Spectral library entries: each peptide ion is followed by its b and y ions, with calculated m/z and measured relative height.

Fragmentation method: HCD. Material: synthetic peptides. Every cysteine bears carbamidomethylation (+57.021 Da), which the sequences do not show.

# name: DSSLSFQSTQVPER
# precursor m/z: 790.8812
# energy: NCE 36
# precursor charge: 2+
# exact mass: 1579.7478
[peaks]
175.119(29) [y(1)]
203.066(8) [b(2)]
290.098(10) [b(3)]
304.162(1) [y(2)]
401.214(100) [y(3)]
403.182(4) [b(4)]
490.214(5) [b(5)]
500.283(21) [y(4)]
628.341(11) [y(5)]
637.283(1) [b(6)]
729.389(22) [y(6)]
816.421(63) [y(7)]
944.480(49) [y(8)]
1091.548(44) [y(9)]
1178.580(70) [y(10)]
1291.664(4) [y(11)]

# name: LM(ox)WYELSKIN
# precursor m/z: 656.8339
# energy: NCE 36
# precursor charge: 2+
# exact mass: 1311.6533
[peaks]
133.061(9) [y(1)]
246.145(9) [y(2)]
261.127(100) [b(2)]
374.240(26) [y(3)]
447.206(20) [b(3)]
461.272(23) [y(4)]
574.356(11) [y(5)]
703.398(11) [y(6)]
739.312(9) [b(5)]
866.462(9) [y(7)]
1052.541(14) [y(8)]

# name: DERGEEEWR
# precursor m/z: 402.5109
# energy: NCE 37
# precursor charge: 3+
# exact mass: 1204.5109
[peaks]
175.119(79) [y(1)]
201.093(3) [b(3)(2+)]
245.077(5) [b(2)]
361.198(100) [y(2)]
401.178(12) [b(3)]
423.167(4) [b(7)(2+)]
458.199(10) [b(4)]
490.241(26) [y(3)]
545.749(2) [y(8)(2+)]
587.242(21) [b(5)]
619.283(11) [y(4)]
716.285(6) [b(6)]
805.348(3) [y(6)]

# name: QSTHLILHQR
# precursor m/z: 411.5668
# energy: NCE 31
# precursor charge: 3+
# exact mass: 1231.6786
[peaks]
175.119(22) [y(1)]
216.098(2) [b(2)]
220.622(40) [y(3)(2+)]
277.164(18) [y(4)(2+)]
303.178(47) [y(2)]
333.706(10) [y(5)(2+)]
390.248(15) [y(6)(2+)]
440.236(100) [y(3)]
454.204(4) [b(4)]
458.777(22) [y(7)(2+)]
509.301(8) [y(8)(2+)]
552.817(8) [y(9)(2+)]
553.320(96) [y(4)]
567.289(7) [b(5)]
666.405(48) [y(5)]
680.373(3) [b(6)]
779.489(23) [y(6)]

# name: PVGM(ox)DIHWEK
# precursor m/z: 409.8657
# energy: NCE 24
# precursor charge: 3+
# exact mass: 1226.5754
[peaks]
147.113(15) [y(1)]
197.128(16) [b(2)]
254.150(2) [b(3)]
276.155(5) [y(2)]
300.150(16) [y(4)(2+)]
356.692(56) [y(5)(2+)]
383.681(6) [b(7)(2+)]
401.185(3) [b(4)]
414.206(2) [y(6)(2+)]
462.235(27) [y(3)]
476.721(5) [b(8)(2+)]
487.724(7) [y(7)(2+)]
516.234(100) [y(8)(2+)]
541.242(9) [b(9)(2+)]
565.769(48) [y(9)(2+)]
599.294(28) [y(4)]
629.296(3) [b(6)]
712.378(6) [y(5)]
766.355(5) [b(7)]
827.405(13) [y(6)]
974.440(1) [y(7)]
1031.462(4) [y(8)]

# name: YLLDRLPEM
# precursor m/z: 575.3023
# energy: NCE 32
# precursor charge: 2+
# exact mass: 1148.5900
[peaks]
150.058(9) [y(1)]
277.155(16) [b(2)]
279.101(2) [y(2)]
376.154(11) [y(3)]
489.238(2) [y(4)]
645.339(8) [y(5)]
661.367(11) [b(5)]
760.366(27) [y(6)]
774.451(9) [b(6)]
873.450(100) [y(7)]
986.534(16) [y(8)]
1000.546(7) [b(8)]

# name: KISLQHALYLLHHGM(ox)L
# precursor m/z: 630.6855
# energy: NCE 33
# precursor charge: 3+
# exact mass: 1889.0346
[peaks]
132.102(21) [y(1)]
242.186(15) [b(2)]
279.137(13) [y(2)]
329.218(2) [b(3)]
336.159(6) [y(3)]
354.214(100) [b(6)(2+)]
389.732(72) [b(7)(2+)]
418.726(2) [y(7)(2+)]
446.274(26) [b(8)(2+)]
473.218(53) [y(4)]
527.806(17) [b(9)(2+)]
570.361(28) [b(5)]
584.348(9) [b(10)(2+)]
610.277(32) [y(5)]
640.890(4) [b(11)(2+)]
660.848(13) [y(11)(2+)]
707.420(15) [b(6)]
709.419(6) [b(12)(2+)]
723.361(21) [y(6)]
778.457(13) [b(7)]
781.419(2) [y(13)(2+)]
824.935(30) [y(14)(2+)]
836.445(19) [y(7)]
881.477(15) [y(15)(2+)]
891.541(6) [b(8)]
999.508(21) [y(8)]
1054.604(4) [b(9)]
1112.592(15) [y(9)]
1167.688(4) [b(10)]
1183.629(11) [y(10)]
1280.772(2) [b(11)]
1320.688(2) [y(11)]

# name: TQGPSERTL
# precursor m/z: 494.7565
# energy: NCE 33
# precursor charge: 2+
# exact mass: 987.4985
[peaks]
230.114(21) [b(2)]
287.135(5) [b(3)]
351.693(6) [y(6)(2+)]
389.251(5) [y(3)]
518.293(4) [y(4)]
605.325(7) [y(5)]
702.378(22) [y(6)]
759.400(100) [y(7)]
887.458(1) [y(8)]

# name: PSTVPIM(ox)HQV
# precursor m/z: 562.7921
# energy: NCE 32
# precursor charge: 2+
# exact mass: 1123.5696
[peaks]
118.086(2) [y(1)]
185.092(21) [b(2)]
246.145(4) [y(2)]
286.140(36) [b(3)]
370.692(11) [y(6)(2+)]
383.204(24) [y(3)]
385.208(14) [b(4)]
504.253(2) [b(9)(2+)]
530.239(12) [y(4)]
740.376(100) [y(6)]
839.444(8) [y(7)]
879.439(5) [b(8)]
940.492(9) [y(8)]
1027.524(13) [y(9)]

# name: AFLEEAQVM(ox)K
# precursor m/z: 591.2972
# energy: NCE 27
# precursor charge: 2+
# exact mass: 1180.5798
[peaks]
147.113(10) [y(1)]
219.113(100) [b(2)]
294.148(17) [y(2)]
332.197(25) [b(3)]
393.217(16) [y(3)]
425.702(2) [y(7)(2+)]
461.239(9) [b(4)]
482.244(32) [y(8)(2+)]
521.275(12) [y(4)]
555.779(8) [y(9)(2+)]
590.282(4) [b(5)]
592.312(35) [y(5)]
661.319(3) [b(6)]
721.355(70) [y(6)]
789.378(2) [b(7)]
850.398(96) [y(7)]
888.446(3) [b(8)]
963.482(83) [y(8)]
1035.482(1) [b(9)]
1110.550(1) [y(9)]

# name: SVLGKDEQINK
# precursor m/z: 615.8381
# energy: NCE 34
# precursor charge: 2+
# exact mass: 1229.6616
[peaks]
147.113(25) [y(1)]
187.108(92) [b(2)]
261.156(55) [y(2)]
300.192(10) [b(3)]
357.213(6) [b(4)]
374.240(16) [y(3)]
429.222(5) [b(8)(2+)]
437.735(12) [y(7)(2+)]
466.246(36) [y(8)(2+)]
502.298(11) [y(4)]
522.788(79) [y(9)(2+)]
572.322(8) [y(10)(2+)]
600.335(10) [b(6)]
631.341(19) [y(5)]
729.378(12) [b(7)]
746.368(53) [y(6)]
857.436(23) [b(8)]
874.463(18) [y(7)]
931.484(100) [y(8)]
970.520(9) [b(9)]
1044.568(67) [y(9)]
1084.563(3) [b(10)]

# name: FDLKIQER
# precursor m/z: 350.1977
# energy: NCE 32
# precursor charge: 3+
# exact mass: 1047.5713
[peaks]
175.119(29) [y(1)]
263.103(3) [b(2)]
304.162(9) [y(2)]
337.203(18) [y(5)(2+)]
393.745(5) [y(6)(2+)]
432.220(39) [y(3)]
451.259(3) [y(7)(2+)]
545.304(100) [y(4)]
673.399(39) [y(5)]

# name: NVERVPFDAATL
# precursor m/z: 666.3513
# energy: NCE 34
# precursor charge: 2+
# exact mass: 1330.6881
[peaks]
132.102(17) [y(1)]
214.119(24) [b(2)]
233.150(81) [y(2)]
304.187(2) [y(3)]
343.161(3) [b(3)]
348.195(4) [b(6)(2+)]
421.730(1) [b(7)(2+)]
479.243(28) [b(8)(2+)]
499.262(29) [b(4)]
514.762(33) [b(9)(2+)]
550.280(4) [b(10)(2+)]
598.331(37) [b(5)]
600.804(4) [b(11)(2+)]
695.383(2) [b(6)]
734.372(3) [y(7)]
842.452(12) [b(7)]
957.479(100) [b(8)]
989.541(3) [y(9)]
1028.516(50) [b(9)]
1099.553(59) [b(10)]
1118.584(11) [y(10)]
1200.601(4) [b(11)]